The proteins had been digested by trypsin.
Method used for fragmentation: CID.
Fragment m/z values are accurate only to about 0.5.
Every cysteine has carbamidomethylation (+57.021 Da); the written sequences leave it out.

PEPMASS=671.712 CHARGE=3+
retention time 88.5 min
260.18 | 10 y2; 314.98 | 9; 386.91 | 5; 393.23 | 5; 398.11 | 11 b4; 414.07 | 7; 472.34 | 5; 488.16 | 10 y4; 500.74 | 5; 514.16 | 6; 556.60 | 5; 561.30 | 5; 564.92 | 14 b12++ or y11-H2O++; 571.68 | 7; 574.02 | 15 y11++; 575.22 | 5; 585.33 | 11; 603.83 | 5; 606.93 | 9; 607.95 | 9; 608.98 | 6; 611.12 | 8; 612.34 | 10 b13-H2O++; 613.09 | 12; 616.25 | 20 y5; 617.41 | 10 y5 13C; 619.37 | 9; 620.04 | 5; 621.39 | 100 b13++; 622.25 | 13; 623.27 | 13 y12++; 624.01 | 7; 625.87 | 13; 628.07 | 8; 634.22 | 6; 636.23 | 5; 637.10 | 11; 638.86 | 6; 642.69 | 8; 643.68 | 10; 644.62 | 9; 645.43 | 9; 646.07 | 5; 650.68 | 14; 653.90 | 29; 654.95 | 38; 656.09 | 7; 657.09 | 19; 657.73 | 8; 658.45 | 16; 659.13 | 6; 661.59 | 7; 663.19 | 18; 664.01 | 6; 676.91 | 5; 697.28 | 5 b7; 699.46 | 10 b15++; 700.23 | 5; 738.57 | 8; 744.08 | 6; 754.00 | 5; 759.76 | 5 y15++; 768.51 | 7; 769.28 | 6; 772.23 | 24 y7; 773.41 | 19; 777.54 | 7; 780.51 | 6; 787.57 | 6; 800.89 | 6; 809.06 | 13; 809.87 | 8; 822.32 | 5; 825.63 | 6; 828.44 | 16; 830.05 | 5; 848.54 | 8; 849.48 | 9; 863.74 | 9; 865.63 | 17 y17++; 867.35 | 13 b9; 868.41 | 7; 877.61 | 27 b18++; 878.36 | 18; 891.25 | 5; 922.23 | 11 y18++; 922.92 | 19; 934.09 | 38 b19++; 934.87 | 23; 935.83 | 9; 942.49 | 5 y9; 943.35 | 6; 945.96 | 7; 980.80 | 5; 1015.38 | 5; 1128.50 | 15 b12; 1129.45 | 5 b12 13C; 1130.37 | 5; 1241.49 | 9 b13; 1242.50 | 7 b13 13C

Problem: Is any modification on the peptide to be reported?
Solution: No, none.

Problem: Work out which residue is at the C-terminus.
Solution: Lysine, K.

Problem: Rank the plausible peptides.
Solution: AVLNPMAAVFGGIVGQEVIK (near certain)

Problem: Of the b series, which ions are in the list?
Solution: b4, b7, b9, b12, b13, b15, b18 and b19.

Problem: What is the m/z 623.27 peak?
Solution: That peak, m/z 623.27, is y12++: the last 12 residues (VFGGIVGQEVIK), charge 2+.

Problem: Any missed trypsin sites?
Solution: It has none.